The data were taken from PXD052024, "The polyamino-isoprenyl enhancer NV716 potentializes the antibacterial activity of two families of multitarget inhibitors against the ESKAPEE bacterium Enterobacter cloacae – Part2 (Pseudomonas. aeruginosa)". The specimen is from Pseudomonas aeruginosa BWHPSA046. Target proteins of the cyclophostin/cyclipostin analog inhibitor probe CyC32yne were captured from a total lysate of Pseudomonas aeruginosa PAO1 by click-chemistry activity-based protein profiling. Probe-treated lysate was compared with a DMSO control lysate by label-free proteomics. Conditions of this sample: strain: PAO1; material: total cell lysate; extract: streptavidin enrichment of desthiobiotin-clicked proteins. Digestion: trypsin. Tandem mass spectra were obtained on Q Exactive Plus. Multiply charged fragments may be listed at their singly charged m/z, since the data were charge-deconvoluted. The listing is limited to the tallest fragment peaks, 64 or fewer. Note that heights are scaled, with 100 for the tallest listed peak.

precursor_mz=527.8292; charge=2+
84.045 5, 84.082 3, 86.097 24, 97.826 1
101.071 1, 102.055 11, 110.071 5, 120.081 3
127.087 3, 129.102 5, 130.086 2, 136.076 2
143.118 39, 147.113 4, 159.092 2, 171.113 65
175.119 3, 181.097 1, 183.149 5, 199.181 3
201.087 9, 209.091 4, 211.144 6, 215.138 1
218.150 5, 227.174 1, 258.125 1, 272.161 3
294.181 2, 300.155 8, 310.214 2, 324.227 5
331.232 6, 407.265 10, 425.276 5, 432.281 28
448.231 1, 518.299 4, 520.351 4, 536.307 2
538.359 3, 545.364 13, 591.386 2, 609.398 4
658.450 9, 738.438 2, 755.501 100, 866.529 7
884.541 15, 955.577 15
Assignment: VAEPLITLAK (confident, 99%)
Modifications: none
Molecular formula: C49H87N11O14
Calculated monoisotopic mass: 1053.6434 Da
Explained intensity: 88%
Bonds covered: 9 of 9
Protein match: Large ribosomal subunit protein bL17 (rplQ, O52761)
Organism: Pseudomonas aeruginosa
Neutral mass: 1053.644 Da
Stretches of unproven order: none
Marked peaks:
84.045 5 <imm(E-H2O)>, 84.082 3 <imm(K-NH3)>, 86.097 24 <imm(L/I)>, 97.826 1 <?>
101.071 1 <?>, 102.055 11 <imm(E)>, 110.071 5 <?>, 120.081 3 <?>
127.087 3 <?>, 129.102 5 <y1-H2O>, 130.086 2 <y1-NH3>, 136.076 2 <?>
143.118 39 <a2>, 147.113 4 <y1>, 159.092 2 <?>, 171.113 65 <b2>
175.119 3 <?>, 181.097 1 <?>, 183.149 5 <internal-PL-CO>, 199.181 3 <internal-LI-CO>
201.087 9 <internal-AE>, 209.091 4 <?>, 211.144 6 <internal-PL>, 215.138 1 <internal-IT>
218.150 5 <y2>, 227.174 1 <internal-LI>, 258.125 1 <?>, 272.161 3 <a3>
294.181 2 <?>, 300.155 8 <b3>, 310.214 2 <?>, 324.227 5 <internal-PLI>
331.232 6 <y3>, 407.265 10 <?>, 425.276 5 <internal-PLIT>, 432.281 28 <y4>
448.231 1 <?>, 518.299 4 <?>, 520.351 4 <?>, 536.307 2 <?>
538.359 3 <internal-PLITL>, 545.364 13 <y5>, 591.386 2 <?>, 609.398 4 <internal-PLITLA>
658.450 9 <y6>, 738.438 2 <?>, 755.501 100 <y7>, 866.529 7 <y8-H2O>
884.541 15 <y8>, 955.577 15 <y9>